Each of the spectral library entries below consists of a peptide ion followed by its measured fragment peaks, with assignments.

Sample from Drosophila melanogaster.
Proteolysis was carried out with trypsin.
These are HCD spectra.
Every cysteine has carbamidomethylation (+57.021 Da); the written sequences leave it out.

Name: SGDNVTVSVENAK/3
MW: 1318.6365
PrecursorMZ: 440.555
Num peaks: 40
102.056 8 Imm-E
110.072 38
120.081 31
129.103 100 y1-H2O+
129.108 7
130.087 17 y1-NH3+
136.076 42
145.061 6 b2+
147.113 27 y1+
159.113 28
169.098 7
173.129 10
175.120 19
185.166 7
187.109 17
201.124 8 y2-NH3+
210.080 9
218.151 6 y2+
232.062 27
249.124 7
260.089 7 b3+
278.623 9
288.205 12
303.396 26
315.167 8 y3-NH3+
332.193 16 y3+
374.132 15 b4+
428.180 7
443.227 11 y4-H2O+
444.259 9
456.174 8 b5-NH3+
461.237 27 y4+
473.201 19 b5+
501.232 6
539.212 9
556.238 9 b6-H2O+
560.307 15 y5+
574.249 7 b6+
647.339 60 y6+
746.408 17 y7+
Confidence: 0.99

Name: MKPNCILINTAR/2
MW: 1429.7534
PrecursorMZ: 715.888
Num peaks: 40
104.054 7 Imm-M
110.072 31
120.081 11
129.103 100
136.076 10
147.113 9
175.120 18 y1+
210.027 8
212.104 19
215.140 12
223.156 19
227.104 6
233.166 6
243.136 11
244.167 8
251.151 27
260.144 10 b2+
272.173 89
303.398 72
360.155 7
361.200 10
372.134 16 internal PNC
461.248 9 y4+
485.219 9 internal PNCI
574.334 19 y5+
586.319 24 y10++
631.322 8
674.402 15
687.419 44 y6+
688.357 12
698.458 15
800.503 25 y7+
803.401 9
804.414 7
835.517 17
960.539 20 y8+
1045.530 13
1074.575 17 y9+
1171.631 69 y10+
1179.650 14
Confidence: 0.99

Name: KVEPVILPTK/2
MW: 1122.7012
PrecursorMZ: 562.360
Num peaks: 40
102.056 11 Imm-E
110.072 20
120.082 20
125.072 24
129.103 66 y1-H2O+
130.066 6
130.087 19 y1-NH3+
136.076 13
143.118 8
147.113 28 y1+
159.092 15
175.119 19
197.129 8
228.171 7 b2+
233.165 7
256.146 47
258.146 6
284.141 53
303.400 43
310.214 6
345.215 21 y3+
355.177 10
357.215 9 b3+
458.299 8 y4+
470.206 11
471.270 22
549.315 7
656.387 55
662.842 12
674.425 11
750.398 8
751.400 8
767.506 23 y7+
771.415 49
842.452 100
864.490 9
881.505 8
896.547 11 y8+
995.620 10 y9+
1028.531 14
Confidence: 0.99

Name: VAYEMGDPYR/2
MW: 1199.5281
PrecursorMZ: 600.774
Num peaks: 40
102.056 9 Imm-E
110.072 24
120.082 16
129.103 76
130.087 10
136.076 100 Imm-Y
143.119 23 a2+
147.114 14
171.114 26 b2+
175.120 19 y1+
177.103 15
183.150 7
185.166 12
199.181 14
207.114 14 internal AY-CO
216.135 8
227.067 8
235.109 9 internal AY
244.167 12
253.094 9
258.146 7
265.119 19 internal YE-CO
289.156 8
293.114 21 internal YE
303.398 33
356.110 7
435.237 87 y3+
460.253 9
572.339 8
575.282 15
607.285 28 y5+
675.130 9
738.328 48 y6+
785.419 31
788.412 10
823.435 12
848.398 10
867.369 34 y7+
1030.435 29 y8+
1101.473 16 y9+
Confidence: 0.99